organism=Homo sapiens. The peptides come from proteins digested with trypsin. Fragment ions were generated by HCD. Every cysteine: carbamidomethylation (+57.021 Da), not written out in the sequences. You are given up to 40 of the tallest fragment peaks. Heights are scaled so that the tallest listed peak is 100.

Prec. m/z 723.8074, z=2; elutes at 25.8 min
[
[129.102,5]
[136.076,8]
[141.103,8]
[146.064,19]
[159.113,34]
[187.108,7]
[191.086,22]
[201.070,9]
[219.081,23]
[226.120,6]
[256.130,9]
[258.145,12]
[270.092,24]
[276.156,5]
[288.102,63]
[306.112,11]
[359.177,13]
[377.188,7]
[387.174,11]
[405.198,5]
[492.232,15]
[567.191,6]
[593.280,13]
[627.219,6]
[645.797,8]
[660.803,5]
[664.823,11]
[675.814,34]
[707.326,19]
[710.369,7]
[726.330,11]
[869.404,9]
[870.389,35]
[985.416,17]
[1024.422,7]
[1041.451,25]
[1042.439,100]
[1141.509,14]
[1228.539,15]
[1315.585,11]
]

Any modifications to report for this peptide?
Yes, the peptide is modified: deamidation on Q12.

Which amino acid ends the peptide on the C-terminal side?
Lysine, K.

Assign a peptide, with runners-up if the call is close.
MSSVGDYNTSEQ(+0.98)K
Assignment confidence: 0.99

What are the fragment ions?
{"y1-H2O": 129.102, "Imm-Y": 136.076, "int. SV-CO": 159.113, "int. SV": 187.108, "a2": 191.086, "b2-H2O": 201.070, "b2": 219.081, "y2-H2O": 258.145, "y2": 276.156, "b3-H2O": 288.102, "b3": 306.112, "b4-H2O": 387.174, "y3": 405.198, "y4": 492.232, "y5": 593.280, "y6": 707.326, "y7": 870.389, "y8": 985.416, "y9": 1042.439, "y10": 1141.509, "y11": 1228.539, "y12": 1315.585}